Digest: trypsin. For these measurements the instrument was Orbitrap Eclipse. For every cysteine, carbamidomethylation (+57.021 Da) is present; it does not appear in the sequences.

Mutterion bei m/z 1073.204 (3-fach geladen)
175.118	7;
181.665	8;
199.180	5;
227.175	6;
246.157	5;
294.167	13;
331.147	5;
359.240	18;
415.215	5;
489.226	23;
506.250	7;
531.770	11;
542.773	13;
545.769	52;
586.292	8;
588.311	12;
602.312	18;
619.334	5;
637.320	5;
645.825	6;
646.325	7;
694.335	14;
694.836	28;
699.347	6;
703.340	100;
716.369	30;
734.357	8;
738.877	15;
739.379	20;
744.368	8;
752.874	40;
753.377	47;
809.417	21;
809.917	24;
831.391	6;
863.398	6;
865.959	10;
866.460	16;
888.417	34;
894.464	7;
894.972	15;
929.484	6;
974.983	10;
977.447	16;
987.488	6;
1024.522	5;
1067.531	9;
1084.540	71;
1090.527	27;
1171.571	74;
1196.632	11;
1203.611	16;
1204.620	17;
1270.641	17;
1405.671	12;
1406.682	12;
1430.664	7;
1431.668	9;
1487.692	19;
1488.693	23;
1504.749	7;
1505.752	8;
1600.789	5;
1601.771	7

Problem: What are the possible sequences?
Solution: RHPDLDENLISDVILGCVSPVGDQGGDIAR (99%)

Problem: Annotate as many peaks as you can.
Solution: 175.118 [y1 +R], 246.157 [y2 +A], 359.240 [y3 +I], 588.311 [y6 +GGD], 716.369 [y7 +Q], 831.391 [y8 +D], 888.417 [y9 +G], 987.488 [y10 +V], 1084.540 [y11 +P], 542.773 [y11^2+], 1171.571 [y12 +S], 586.292 [y12^2+], 1270.641 [y13 +V], 1430.664 [y14 +C], 1487.692 [y15 +G], 1600.789 [y16 +L], 294.167 [b2 +RH], 506.250 [b4 +PD], 619.334 [b5 +L], 734.357 [b6 +D], 863.398 [b7 +E], 977.447 [b8 +N], 489.226 [b8^2+], 1090.527 [b9 +L], 545.769 [b9^2+], 1203.611 [b10 +I], 602.312 [b10^2+], 645.825 [b11^2+ +S], 1405.671 [b12 +D], 703.340 [b12^2+], 1504.749 [b13 +V], 752.874 [b13^2+], 809.417 [b14^2+ +I], 865.959 [b15^2+ +L], 894.464 [b16^2+ +G], 1067.531 [b19^2+ +CVS], 699.347 [y7-NH3], 637.320 [b11-NH3^2+], 694.335 [b12-H2O^2+], 744.368 [b13-NH3^2+], 199.180 [int. LI-CO], 227.175 [int. LI], 331.147 [int. LGC], 646.325 [b11^2+ M+1], 753.377 [b13^2+ M+1], 809.917 [b14^2+ M+1], 866.460 [b15^2+ M+1], 894.972 [b16^2+ M+1], 1204.620 [b10 M+1], 1406.682 [b12 M+1], 1431.668 [y14 M+1], 1488.693 [y15 M+1], 1505.752 [b13 M+1]

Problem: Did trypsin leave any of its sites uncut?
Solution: 1, on the C-terminal side of R1.